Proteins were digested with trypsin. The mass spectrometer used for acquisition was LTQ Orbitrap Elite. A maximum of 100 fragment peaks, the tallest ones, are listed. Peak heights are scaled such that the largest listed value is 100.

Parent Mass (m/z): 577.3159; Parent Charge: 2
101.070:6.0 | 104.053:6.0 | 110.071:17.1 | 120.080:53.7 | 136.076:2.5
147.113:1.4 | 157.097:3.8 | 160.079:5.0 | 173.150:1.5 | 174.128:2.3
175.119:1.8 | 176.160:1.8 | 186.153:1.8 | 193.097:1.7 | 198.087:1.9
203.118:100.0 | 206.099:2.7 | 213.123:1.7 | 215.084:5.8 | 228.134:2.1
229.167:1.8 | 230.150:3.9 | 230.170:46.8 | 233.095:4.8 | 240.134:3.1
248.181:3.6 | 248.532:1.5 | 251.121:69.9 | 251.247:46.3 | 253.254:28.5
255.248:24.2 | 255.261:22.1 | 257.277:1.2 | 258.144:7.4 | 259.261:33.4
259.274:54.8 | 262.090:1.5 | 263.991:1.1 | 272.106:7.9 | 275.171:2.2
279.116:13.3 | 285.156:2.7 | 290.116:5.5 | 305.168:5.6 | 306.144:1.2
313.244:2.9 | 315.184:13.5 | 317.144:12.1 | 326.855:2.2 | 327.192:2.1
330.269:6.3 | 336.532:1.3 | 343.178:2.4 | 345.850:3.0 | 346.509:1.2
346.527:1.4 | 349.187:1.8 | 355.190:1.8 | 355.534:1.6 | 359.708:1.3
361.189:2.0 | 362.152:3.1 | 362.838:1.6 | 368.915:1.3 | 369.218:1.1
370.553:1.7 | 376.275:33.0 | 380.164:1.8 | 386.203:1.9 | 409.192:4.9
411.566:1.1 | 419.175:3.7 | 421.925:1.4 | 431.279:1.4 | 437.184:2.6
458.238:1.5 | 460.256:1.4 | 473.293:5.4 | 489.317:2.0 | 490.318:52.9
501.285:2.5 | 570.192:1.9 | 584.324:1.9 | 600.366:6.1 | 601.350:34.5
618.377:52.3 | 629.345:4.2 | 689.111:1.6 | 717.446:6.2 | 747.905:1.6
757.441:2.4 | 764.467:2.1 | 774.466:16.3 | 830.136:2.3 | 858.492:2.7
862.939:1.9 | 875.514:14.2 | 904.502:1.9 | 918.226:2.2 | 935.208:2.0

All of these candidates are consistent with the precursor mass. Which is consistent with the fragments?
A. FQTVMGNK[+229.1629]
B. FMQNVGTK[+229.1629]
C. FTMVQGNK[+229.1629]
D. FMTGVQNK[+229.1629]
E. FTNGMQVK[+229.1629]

Final answer: D, FMTGVQNK[+229.1629]. The b and y ions that match come to 2 for A, 3 for B, 4 for C, 9 for D and 1 for E.

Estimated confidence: 99%
Assigned peaks: 376.275 [y1], 490.318 [y2], 618.377 [y3], 717.446 [y4], 774.466 [y5], 875.514 [y6], 279.116 [b2], 380.164 [b3], 437.184 [b4], 473.293 [y2-NH3], 600.366 [y3-H2O], 601.350 [y3-NH3], 757.441 [y5-NH3], 858.492 [y6-NH3], 362.152 [b3-H2O], 419.175 [b4-H2O], 251.121 [a2], 409.192 [a4], 240.134 [int. TGV-H2O], 258.144 [int. TGV], 272.106 [int. MTG-H2O], 285.156 [int. GVQ], 290.116 [int. MTG], 386.203 [int. TGVQ], 101.070 [imm Q], 104.053 [imm M], 120.080 [imm F], 230.170 [whole tag]